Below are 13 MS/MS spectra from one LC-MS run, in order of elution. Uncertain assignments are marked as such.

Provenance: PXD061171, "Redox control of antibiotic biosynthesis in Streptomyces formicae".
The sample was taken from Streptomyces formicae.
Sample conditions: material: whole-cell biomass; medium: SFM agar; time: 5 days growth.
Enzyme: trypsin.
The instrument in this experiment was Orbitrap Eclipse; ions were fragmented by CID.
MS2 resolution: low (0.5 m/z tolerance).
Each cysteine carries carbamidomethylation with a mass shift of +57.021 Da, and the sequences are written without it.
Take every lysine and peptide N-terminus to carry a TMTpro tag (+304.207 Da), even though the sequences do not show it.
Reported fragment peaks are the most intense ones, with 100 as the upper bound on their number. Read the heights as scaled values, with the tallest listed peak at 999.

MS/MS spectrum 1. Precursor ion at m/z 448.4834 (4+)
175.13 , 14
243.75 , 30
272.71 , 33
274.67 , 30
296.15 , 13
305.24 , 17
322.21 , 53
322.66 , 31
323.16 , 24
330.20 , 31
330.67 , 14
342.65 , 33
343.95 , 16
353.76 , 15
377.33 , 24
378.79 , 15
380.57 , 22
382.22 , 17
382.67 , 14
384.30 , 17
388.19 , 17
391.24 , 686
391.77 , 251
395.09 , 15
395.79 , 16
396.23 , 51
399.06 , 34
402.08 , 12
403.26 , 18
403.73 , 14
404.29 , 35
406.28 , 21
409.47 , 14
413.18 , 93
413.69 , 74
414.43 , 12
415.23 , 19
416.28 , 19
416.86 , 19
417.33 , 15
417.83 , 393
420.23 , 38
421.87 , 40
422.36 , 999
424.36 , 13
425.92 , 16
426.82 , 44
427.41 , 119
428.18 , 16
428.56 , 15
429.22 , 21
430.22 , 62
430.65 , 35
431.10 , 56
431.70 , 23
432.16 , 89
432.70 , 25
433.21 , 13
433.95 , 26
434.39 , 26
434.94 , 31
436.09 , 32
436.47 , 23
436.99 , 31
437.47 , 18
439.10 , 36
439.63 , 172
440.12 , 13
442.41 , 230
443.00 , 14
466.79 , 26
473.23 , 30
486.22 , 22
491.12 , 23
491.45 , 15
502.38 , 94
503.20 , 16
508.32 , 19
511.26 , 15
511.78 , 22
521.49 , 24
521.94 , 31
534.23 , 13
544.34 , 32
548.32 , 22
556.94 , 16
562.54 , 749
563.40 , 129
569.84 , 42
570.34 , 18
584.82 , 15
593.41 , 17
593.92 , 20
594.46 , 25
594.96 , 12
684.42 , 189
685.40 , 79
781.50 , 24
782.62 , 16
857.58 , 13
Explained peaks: no ion series assigned
Possible sequences: no confident match

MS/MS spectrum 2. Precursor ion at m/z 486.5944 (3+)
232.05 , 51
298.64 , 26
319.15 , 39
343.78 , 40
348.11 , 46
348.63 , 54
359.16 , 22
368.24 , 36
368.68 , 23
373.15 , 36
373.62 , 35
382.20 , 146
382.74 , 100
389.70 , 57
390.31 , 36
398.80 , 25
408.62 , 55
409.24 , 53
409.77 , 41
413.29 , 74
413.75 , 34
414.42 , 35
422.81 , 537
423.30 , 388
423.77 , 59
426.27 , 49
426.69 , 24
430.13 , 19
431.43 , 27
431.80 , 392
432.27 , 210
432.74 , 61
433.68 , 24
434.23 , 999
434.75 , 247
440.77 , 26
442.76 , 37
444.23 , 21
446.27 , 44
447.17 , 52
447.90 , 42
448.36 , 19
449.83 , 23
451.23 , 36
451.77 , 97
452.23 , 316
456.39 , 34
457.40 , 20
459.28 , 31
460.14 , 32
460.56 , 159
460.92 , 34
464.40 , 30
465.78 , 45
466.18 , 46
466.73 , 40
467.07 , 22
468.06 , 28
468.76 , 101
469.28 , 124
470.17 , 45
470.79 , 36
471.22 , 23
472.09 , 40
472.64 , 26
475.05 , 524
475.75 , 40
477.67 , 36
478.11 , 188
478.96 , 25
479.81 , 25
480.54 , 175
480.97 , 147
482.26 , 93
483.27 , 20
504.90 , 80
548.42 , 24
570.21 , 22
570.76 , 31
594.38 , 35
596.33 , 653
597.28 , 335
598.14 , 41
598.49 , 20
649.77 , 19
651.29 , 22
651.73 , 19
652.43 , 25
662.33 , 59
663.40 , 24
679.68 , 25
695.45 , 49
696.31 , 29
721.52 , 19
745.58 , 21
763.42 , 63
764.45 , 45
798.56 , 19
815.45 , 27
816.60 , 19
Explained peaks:
y3 +SGR 319.15
y4 +Y 482.26
y5 +N 596.33
y6 +V 695.45
b3 +AAT 548.42
b4 +N 662.33
b5 +T 763.42
b5^2 382.20
b6^2 +V 431.80
b6-H2O^2 422.81
precursor-H2O^3 480.97
y4 isotope 483.27
y5 isotope 597.28
b4 isotope 663.40
y6 isotope 696.31
Possible sequences:
1. AATNTVNYSGR	90%
Modified residues: only the fixed ones
Share of listed intensity explained: 30%
Bond coverage: 6 of 10

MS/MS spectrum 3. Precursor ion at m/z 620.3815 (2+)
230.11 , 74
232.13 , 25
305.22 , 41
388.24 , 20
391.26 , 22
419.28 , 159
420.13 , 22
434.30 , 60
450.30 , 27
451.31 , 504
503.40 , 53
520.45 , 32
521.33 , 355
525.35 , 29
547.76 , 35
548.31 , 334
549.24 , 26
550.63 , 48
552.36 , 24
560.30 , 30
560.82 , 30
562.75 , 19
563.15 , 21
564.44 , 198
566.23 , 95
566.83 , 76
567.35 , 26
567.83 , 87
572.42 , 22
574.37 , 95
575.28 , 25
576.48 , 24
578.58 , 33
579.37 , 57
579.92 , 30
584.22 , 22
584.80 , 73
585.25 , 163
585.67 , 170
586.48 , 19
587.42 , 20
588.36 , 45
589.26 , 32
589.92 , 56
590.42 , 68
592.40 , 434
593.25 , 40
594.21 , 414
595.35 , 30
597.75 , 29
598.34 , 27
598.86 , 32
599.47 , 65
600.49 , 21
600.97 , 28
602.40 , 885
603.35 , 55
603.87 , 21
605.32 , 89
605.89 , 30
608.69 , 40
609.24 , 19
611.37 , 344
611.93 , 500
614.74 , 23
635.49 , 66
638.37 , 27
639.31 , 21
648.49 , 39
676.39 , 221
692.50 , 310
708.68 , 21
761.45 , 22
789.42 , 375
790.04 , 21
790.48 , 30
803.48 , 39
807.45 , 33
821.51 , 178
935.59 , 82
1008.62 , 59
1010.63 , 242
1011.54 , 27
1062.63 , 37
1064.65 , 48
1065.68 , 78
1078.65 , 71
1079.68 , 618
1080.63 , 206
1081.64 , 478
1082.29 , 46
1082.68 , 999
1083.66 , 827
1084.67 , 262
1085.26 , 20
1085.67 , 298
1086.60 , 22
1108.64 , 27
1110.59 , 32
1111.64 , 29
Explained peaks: no ion series assigned
Possible sequences: unknown

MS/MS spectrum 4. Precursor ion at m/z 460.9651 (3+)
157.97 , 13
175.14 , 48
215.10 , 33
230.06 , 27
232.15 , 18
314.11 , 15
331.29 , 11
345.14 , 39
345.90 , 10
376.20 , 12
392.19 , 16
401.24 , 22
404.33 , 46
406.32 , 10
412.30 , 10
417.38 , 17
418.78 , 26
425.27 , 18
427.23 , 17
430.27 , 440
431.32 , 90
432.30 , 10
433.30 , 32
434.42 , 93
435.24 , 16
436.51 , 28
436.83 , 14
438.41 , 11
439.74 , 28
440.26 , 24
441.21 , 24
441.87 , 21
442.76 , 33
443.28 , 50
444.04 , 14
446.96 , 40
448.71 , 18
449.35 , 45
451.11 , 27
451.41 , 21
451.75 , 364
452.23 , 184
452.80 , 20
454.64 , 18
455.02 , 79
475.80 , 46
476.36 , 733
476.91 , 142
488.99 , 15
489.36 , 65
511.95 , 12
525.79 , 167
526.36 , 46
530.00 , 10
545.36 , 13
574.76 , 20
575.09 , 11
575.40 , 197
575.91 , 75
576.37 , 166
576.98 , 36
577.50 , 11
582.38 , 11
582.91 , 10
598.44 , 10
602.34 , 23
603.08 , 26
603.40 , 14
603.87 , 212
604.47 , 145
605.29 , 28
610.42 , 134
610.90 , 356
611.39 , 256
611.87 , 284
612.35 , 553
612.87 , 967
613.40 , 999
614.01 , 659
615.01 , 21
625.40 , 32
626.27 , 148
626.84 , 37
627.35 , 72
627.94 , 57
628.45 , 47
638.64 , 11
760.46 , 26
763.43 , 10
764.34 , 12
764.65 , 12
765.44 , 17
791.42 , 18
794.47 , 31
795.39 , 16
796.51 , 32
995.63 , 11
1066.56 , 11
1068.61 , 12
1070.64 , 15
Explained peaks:
y1 +R 175.14
y4 +VVG 430.27
y6^2 +KD 489.36
b1 +V 404.33
b2^2 +K 418.78
b3^2 +D 476.36
b4^2 +V 525.79
b5^2 +V 575.40
b6^2 +G 603.87
y2-NH3 215.10
y4 isotope 431.32
Possible sequences:
1. VKDVVGR	99%
Modified residues: only the fixed ones
Share of listed intensity explained: 22%
Bond coverage: 6 of 6

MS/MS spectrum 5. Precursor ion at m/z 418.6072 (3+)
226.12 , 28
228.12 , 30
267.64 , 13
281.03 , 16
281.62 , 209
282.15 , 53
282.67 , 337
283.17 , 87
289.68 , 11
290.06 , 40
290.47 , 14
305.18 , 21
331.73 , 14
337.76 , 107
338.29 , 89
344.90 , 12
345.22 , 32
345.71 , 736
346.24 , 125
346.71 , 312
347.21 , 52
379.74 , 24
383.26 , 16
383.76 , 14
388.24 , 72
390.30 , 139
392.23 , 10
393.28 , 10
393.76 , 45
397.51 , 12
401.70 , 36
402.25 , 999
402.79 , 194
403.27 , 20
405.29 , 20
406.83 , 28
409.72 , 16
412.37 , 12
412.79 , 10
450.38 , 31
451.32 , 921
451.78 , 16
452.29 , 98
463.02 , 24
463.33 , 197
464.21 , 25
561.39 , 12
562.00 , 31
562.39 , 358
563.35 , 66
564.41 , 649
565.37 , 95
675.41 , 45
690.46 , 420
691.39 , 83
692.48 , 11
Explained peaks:
y1 +K 451.32
b3 +SGI 562.39
b4 +L 675.41
b4^2 338.29
b6^2 +AG 402.25
b3 isotope 563.35
Possible sequences:
1. SGILAGK	70%
2. other	30%

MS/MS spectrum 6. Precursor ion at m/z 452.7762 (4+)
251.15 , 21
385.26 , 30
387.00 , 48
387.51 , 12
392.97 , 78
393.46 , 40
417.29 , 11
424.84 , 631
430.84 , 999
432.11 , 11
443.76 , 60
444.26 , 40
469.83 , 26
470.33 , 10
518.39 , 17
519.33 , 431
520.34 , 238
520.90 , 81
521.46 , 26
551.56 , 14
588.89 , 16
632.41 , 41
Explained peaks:
y4 444.26
y9^2 469.83
y12^3 +IHT 430.84
b2 +VD 519.33
b3 +I 632.41
b4^2 +H 385.26
Possible sequences:
1. VDIHTARPGIVIGR	90%
Modified residues: only the fixed ones
Share of listed intensity explained: 54%
Bond coverage: 5 of 13

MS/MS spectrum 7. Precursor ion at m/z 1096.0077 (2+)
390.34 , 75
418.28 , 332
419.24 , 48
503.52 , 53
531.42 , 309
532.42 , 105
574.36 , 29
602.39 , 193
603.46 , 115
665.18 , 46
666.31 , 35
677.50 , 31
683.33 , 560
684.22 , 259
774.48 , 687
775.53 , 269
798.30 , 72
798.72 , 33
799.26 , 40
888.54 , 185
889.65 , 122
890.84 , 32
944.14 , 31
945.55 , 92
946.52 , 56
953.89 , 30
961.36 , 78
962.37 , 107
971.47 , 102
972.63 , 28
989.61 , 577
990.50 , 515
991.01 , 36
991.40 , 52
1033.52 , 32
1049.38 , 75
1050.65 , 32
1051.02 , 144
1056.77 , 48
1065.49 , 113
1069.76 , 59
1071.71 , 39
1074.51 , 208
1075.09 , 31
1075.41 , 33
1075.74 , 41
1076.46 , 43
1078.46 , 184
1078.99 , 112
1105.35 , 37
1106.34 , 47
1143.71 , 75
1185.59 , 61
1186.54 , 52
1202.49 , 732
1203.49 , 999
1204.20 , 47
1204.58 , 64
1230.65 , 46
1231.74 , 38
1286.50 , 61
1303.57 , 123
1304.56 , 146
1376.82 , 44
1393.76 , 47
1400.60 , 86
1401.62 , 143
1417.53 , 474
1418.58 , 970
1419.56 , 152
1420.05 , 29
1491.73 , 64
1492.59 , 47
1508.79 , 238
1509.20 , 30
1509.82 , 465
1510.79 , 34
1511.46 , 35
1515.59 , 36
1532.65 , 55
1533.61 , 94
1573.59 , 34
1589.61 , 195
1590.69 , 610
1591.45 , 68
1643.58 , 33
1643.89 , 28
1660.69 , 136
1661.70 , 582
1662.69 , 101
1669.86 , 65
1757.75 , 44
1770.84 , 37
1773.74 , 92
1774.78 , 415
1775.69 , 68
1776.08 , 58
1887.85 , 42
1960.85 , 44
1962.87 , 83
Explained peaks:
y5 683.33
y6 +D 798.30
y7 +Y 961.36
y9 +GS 1105.35
y10 +P 1202.49
y11 +T 1303.57
y12 +N 1417.53
y13 +D 1532.65
y14 +G 1589.61
y15 +A 1660.69
y16 +L 1773.74
b1 +L 418.28
b2 +L 531.42
b3 +A 602.39
b5 +GD 774.48
b6 +N 888.54
b7 +T 989.61
b9 +PG 1143.71
b10 +S 1230.65
b11 +Y 1393.76
b12 +D 1508.79
y5-H2O 665.18
y11-NH3 1286.50
y12-NH3 1400.60
y13-NH3 1515.59
y15-NH3 1643.58
b7-H2O 971.47
b11-NH3 1376.82
b12-NH3 1491.73
a1 390.34
a2 503.52
a3 574.36
b1 isotope 419.24
b2 isotope 532.42
y5 isotope 684.22
b5 isotope 775.53
b6 isotope 889.65
b10 isotope 1231.74
b12-NH3 isotope 1492.59
Possible sequences:
1. LLAGDNTPGSYDCTSCR	99%
Modified residues: only the fixed ones
Share of listed intensity explained: 46%
Bond coverage: 12 of 16

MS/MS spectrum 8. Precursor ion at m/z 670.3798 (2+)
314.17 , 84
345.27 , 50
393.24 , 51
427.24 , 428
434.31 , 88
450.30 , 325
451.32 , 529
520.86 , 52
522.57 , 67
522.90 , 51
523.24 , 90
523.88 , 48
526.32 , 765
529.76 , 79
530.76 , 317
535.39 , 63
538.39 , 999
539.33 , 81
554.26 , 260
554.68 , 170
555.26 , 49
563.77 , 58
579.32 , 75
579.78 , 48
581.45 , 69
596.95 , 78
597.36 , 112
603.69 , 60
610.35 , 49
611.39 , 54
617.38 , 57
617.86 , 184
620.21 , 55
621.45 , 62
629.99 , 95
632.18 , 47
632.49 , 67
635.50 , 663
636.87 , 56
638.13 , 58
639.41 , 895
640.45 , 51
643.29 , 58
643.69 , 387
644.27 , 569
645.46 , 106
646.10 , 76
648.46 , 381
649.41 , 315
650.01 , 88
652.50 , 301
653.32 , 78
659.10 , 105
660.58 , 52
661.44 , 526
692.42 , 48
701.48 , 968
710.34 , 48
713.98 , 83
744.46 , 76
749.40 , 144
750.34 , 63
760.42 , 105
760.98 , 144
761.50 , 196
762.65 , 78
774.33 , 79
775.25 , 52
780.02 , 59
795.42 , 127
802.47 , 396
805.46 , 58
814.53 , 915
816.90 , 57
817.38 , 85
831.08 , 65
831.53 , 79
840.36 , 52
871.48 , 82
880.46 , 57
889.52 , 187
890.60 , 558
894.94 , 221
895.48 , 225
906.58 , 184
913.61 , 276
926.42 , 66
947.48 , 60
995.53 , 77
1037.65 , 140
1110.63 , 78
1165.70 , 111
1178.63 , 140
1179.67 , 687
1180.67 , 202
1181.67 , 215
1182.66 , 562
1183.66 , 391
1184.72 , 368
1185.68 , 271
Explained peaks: no ion series assigned
Possible sequences: unknown

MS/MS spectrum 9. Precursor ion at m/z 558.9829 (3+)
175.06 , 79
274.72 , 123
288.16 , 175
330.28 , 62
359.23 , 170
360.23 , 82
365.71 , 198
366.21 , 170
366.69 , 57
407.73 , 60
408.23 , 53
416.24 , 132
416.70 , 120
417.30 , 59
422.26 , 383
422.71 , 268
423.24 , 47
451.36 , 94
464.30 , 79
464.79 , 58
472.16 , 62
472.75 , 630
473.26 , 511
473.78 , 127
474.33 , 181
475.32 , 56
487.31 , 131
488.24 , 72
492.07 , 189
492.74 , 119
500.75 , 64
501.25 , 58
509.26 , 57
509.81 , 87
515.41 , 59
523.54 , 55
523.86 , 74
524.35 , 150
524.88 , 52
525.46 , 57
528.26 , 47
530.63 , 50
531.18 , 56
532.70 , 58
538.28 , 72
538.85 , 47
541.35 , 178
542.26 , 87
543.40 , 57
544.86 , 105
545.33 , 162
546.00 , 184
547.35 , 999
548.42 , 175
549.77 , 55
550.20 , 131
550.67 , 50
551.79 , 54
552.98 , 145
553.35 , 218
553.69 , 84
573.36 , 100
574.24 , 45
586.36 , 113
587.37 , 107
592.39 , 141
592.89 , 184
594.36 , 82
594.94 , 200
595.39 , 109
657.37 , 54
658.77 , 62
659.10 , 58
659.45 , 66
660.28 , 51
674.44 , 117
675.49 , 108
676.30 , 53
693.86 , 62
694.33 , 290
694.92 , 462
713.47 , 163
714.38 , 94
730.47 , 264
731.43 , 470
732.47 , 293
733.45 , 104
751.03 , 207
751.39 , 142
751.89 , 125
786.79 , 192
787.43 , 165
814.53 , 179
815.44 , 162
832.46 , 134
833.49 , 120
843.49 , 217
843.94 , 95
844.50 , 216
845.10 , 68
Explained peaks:
y1 +R 175.06
y2 +L 288.16
y3 +A 359.23
y5 +VD 573.36
y6 +T 674.44
y7 +G 731.43
y7^2 366.21
y8 +T 832.46
y8^2 416.70
b4 659.45
b5 +A 730.47
b6 +L 843.49
b6^2 422.26
b7^2 +T 472.75
b12^2 694.33
b13^2 +L 751.03
b2 or y9^2 473.26
y5 isotope 574.24
Possible sequences:
1. APDAALTGTVDALR	99%
Modified residues: only the fixed ones
Share of listed intensity explained: 29%
Bond coverage: 9 of 13

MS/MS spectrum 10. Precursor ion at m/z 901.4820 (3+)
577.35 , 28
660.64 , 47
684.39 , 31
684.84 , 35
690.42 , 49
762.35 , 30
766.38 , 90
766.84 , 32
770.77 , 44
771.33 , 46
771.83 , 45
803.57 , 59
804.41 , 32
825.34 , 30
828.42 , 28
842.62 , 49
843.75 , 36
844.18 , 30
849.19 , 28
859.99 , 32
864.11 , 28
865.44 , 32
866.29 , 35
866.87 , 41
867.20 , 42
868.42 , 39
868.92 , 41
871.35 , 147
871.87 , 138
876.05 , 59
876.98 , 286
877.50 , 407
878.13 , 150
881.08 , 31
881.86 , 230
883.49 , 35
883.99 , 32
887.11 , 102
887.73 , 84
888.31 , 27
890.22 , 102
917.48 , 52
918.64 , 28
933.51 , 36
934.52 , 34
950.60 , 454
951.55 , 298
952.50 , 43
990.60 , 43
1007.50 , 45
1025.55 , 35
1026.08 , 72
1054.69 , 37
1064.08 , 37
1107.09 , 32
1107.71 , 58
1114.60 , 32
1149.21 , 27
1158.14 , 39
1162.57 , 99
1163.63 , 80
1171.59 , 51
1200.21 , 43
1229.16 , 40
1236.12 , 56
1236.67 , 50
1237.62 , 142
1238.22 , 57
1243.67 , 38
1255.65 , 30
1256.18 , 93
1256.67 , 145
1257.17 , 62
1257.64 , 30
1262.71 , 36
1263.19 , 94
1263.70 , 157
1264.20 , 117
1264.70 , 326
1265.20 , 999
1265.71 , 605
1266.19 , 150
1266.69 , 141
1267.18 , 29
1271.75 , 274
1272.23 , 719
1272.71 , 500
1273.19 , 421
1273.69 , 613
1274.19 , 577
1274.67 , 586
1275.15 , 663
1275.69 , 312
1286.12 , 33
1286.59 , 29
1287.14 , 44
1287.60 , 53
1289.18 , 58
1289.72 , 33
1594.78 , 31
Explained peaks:
y10 1162.57
b3 +GNT 577.35
b4 +L 690.42
b5 +L 803.57
b6 +N 917.48
b9 +HCG 1271.75
b13^2 876.98
b20^2 1264.70
y8 or y16^2 950.60
b5 isotope 804.41
b6 isotope 918.64
y10 isotope 1163.63
Possible sequences:
1. GNTLLNHCGIRPDLLAYTVDR	90%
Modified residues: only the fixed ones
Share of listed intensity explained: 14%
Bond coverage: 8 of 20

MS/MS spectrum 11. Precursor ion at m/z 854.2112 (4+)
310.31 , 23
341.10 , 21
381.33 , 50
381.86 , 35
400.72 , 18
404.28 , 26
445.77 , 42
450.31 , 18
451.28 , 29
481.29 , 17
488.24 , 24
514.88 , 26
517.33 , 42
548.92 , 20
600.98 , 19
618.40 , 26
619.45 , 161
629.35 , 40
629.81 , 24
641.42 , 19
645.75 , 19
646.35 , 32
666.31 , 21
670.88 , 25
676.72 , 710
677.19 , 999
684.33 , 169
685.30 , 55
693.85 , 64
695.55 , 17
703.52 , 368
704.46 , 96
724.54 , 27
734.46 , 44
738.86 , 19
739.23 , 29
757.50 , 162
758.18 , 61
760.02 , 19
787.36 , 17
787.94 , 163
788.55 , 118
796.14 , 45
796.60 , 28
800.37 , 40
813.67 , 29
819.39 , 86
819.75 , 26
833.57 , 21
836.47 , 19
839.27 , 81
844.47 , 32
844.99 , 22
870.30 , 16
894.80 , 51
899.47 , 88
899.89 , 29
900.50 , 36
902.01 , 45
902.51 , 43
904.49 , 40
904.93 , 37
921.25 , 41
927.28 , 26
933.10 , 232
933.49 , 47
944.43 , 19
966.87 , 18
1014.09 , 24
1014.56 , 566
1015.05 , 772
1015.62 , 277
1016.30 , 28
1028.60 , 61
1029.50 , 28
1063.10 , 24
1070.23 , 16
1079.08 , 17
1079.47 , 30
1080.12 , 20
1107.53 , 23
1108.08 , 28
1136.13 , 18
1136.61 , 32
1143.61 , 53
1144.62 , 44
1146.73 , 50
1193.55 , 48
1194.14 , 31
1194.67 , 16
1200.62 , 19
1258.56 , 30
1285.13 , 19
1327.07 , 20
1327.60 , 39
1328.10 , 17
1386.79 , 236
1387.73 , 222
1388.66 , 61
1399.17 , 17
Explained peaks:
y12^2 787.94
y13^2 +L 844.47
y14^2 +D 902.01
y16^2 +PQ 1015.05
y16^3 677.19
y18^2 +GE 1107.53
y20^2 +DG 1193.55
y21^3 +E 839.27
b1 +V 404.28
b2 +L 517.33
b3 +W 703.52
b4 +P 800.37
b5 +V 899.47
b6 +E 1028.60
b7 +D 1143.61
b10 +GGE 1386.79
b3 isotope 704.46
b6 isotope 1029.50
b7 isotope 1144.62
b10 isotope 1387.73
Possible sequences:
1. VLWPVEDGGEPQDLGQVVTEAEPGKR	99%
Modified residues: only the fixed ones
Share of listed intensity explained: 43%
Bond coverage: 12 of 25

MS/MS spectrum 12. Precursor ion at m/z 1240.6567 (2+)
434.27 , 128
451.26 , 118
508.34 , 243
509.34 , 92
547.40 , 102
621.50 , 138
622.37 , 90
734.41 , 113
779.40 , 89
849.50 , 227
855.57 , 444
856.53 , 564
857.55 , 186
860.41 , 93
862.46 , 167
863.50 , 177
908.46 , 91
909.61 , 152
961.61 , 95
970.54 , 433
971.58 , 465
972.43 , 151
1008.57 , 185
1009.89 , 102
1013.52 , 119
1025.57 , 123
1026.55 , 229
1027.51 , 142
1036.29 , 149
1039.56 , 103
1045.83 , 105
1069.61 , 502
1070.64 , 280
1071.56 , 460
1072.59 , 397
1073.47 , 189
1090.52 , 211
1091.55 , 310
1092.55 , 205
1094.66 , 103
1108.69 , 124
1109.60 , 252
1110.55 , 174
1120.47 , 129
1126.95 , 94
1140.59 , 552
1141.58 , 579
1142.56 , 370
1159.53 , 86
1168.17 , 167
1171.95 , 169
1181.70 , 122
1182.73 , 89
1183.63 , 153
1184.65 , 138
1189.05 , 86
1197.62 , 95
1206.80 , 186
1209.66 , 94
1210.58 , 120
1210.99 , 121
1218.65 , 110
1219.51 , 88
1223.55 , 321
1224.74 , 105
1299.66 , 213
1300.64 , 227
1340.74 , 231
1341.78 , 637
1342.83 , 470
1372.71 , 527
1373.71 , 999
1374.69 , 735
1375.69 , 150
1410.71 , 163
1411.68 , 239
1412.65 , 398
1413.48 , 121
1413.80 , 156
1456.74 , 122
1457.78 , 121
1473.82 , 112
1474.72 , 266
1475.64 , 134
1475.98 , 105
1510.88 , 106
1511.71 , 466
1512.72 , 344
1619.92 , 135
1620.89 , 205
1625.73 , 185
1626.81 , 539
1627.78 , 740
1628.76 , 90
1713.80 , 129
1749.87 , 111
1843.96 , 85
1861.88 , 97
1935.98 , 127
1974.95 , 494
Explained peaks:
y1 +K 451.26
y2 +G 508.34
y3 +L 621.50
y5 +SF 855.57
y6 +D 970.54
y7 +V 1069.61
y10 +SAL 1340.74
b1 +E 434.27
b2 +L 547.40
b5 +GEE 862.46
b6 +Y 1025.57
b7 +D 1140.59
b10 +SAL 1411.68
b11 +V 1510.88
b12 +D 1625.73
b8-H2O 1209.66
y2 isotope 509.34
y7 isotope 1070.64
Possible sequences:
1. ELGEEYDSALVDSFLGK	90%
Modified residues: only the fixed ones
Share of listed intensity explained: 18%
Bond coverage: 11 of 16

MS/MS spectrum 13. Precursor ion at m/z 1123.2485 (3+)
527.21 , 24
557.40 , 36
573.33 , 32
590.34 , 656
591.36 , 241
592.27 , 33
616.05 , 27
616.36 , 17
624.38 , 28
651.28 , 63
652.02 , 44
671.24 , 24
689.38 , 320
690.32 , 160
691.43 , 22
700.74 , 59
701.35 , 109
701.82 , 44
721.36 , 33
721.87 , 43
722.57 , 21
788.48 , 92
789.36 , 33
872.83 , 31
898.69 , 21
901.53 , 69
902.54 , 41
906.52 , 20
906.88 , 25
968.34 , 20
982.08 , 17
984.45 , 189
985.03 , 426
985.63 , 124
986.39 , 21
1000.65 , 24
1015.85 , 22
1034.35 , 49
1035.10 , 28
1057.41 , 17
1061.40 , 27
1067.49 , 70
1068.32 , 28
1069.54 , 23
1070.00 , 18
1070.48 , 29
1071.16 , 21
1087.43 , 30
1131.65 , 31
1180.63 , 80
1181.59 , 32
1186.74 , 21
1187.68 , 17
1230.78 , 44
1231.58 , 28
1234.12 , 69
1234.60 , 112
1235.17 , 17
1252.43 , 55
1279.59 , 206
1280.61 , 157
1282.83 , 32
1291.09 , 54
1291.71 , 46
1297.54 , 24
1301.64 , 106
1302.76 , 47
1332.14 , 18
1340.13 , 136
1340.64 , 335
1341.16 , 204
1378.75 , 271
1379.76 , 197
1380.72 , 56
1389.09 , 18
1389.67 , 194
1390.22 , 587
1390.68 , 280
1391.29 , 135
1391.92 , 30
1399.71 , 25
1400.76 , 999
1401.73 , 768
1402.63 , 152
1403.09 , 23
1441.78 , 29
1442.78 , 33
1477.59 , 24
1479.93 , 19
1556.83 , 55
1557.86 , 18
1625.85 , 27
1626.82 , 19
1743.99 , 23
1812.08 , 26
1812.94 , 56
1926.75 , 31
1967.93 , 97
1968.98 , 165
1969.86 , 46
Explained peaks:
y6 590.34
y7 +V 689.38
y8 +V 788.48
y9 +I 901.53
y10 +V 1000.65
y12 +AD 1186.74
y15 +PSA 1441.78
y15^2 721.36
y16 +D 1556.83
y20 1967.93
y20^2 984.45
b3 +FTA 624.38
b8 1131.65
b9 +V 1230.78
b10 +A 1301.64
b11 +V 1400.76
b14 +PGA 1625.85
b15 +W 1812.08
b15^2 906.52
b22^2 1234.60
b24^2 +IV 1340.64
b25^2 +V 1390.22
y6-NH3 573.33
y6 isotope 591.36
y7 isotope 690.32
y8 isotope 789.36
y9 isotope 902.54
y12 isotope 1187.68
b10 isotope 1302.76
b11 isotope 1401.73
y16 isotope 1557.86
b14 isotope 1626.82
Possible sequences:
1. FTASFGTDVAVPGAWDPSAADVIVVPGGGFR	90%
Modified residues: only the fixed ones
Share of listed intensity explained: 54%
Bond coverage: 14 of 30